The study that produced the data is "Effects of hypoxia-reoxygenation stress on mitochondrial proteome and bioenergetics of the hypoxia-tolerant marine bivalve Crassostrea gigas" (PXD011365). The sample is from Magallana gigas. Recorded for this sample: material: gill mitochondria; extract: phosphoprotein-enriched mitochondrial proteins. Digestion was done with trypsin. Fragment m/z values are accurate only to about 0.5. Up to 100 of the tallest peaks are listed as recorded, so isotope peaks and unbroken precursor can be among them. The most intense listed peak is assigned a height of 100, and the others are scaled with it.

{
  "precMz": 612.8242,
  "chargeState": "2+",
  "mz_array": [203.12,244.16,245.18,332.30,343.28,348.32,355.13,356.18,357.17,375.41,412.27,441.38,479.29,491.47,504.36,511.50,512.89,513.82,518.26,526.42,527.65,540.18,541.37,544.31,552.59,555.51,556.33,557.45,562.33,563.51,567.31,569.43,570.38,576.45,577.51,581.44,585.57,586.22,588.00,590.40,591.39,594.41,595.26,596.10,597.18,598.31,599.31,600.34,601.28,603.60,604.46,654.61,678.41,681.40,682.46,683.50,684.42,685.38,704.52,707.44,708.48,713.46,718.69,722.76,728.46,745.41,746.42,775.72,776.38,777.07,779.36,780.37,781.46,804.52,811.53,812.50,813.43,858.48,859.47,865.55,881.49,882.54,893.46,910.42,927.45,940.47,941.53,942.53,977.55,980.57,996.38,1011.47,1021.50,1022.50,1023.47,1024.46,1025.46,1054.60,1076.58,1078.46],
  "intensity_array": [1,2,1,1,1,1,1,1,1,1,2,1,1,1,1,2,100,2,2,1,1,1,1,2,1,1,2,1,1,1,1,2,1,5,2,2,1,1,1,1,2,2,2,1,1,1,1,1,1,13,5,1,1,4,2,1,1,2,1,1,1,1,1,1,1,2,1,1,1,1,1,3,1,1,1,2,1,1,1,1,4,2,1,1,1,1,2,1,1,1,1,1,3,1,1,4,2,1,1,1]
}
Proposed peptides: {"LSPFVYWGQK": "firm"}
Modified residues: none | Theoretical neutral mass: 1223.6339 Da | Precursor error: -0.0 ppm | Intensity explained: 56% | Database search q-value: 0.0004 | Observed mass: 1223.634 Da | Stretches of unproven order: P3-F4, Y6-K10
Fragment assignments: y5 681.40, y6 780.37, y8 1024.46, y8^2 512.89, y9^2 556.33, b5 544.31, prec-18^2 603.60, y5 iso1 682.46, y6 iso1 781.46, y8 iso1 1025.46